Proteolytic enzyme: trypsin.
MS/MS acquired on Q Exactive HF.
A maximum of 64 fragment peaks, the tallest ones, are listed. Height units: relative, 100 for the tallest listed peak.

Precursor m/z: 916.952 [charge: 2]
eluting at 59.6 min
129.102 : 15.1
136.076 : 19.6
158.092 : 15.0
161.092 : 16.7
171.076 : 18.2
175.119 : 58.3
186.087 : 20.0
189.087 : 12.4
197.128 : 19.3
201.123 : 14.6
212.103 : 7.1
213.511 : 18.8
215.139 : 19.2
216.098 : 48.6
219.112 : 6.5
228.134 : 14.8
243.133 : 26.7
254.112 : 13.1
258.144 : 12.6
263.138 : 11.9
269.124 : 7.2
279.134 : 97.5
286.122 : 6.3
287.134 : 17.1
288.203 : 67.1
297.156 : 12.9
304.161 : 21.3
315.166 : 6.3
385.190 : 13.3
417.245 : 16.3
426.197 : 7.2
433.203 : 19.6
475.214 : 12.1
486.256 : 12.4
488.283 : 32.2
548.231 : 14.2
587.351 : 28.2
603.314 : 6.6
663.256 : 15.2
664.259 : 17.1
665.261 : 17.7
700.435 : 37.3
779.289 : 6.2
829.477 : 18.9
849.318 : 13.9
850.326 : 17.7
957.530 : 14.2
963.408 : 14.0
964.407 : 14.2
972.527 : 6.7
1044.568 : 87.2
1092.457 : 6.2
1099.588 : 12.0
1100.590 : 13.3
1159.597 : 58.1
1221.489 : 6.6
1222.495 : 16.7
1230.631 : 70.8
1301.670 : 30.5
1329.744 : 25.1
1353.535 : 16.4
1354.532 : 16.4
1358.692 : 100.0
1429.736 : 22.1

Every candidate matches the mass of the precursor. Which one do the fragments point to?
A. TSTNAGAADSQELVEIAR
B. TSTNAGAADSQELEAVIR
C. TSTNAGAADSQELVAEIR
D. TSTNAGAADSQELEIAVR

Pick C, TSTNAGAADSQELVAEIR. b and y ions that find a matching peak: 14 for A, 14 for B, 16 for C and 13 for D.

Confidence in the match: 99%
Annotated peaks:
mz,ion
158.09,y(1)-NH3
161.09,a(2)
171.08,b(2)-H2O
175.12,y(1)
186.09,NA internal
189.09,b(2)
215.14,EL-CO internal
216.10,TN internal
243.13,EL internal
269.12,TNA-H2O internal
287.13,TNA internal
288.20,y(2)
417.25,y(3)
475.21,b(5)
488.28,y(4)
587.35,y(5)
700.44,y(6)
829.48,y(7)
957.53,y(8)
1044.57,y(9)
1159.60,y(10)
1230.63,y(11)
1301.67,y(12)
1358.69,y(13)
1429.74,y(14)